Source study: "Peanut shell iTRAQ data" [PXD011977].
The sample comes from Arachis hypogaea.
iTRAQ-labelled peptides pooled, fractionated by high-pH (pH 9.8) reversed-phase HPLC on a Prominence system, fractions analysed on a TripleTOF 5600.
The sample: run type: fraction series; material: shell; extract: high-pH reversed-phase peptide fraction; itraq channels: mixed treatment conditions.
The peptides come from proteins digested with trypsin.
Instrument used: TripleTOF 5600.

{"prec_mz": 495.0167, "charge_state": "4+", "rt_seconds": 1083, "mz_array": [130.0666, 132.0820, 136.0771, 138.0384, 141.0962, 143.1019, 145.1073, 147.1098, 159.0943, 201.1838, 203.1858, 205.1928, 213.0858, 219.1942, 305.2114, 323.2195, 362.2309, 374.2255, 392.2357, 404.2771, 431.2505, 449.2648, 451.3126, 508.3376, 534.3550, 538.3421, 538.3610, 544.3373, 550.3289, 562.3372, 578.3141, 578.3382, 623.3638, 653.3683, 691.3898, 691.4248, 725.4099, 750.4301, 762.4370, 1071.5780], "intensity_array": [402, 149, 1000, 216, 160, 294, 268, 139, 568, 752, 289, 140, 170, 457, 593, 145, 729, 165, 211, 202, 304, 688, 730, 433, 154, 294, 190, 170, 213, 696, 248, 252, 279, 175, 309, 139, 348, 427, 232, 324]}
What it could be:
  (+304.21)-GSIYAASWSPDSK(+304.21) [0.99]
Chemical formula: C75[13C]14H137N21[15N]2O27
Theoretical neutral mass: 1976.0465 Da
Precursor error: -4.4 ppm
Cleavages seen: 8 of 12
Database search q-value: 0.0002
Fragment ions: 136.0771 = imm. Y, 159.0943 = imm. W, 213.0858 = internal-PD, 305.2114 = cleaved tag, 362.2309 = b1, 431.2505 = b2-18, 449.2648 = b2, 451.3126 = y1, 534.3550 = a3, 538.3421 = y2, 544.3373 = b3-18, 562.3372 = b3, 653.3683 = y3, 725.4099 = b4, 750.4301 = y4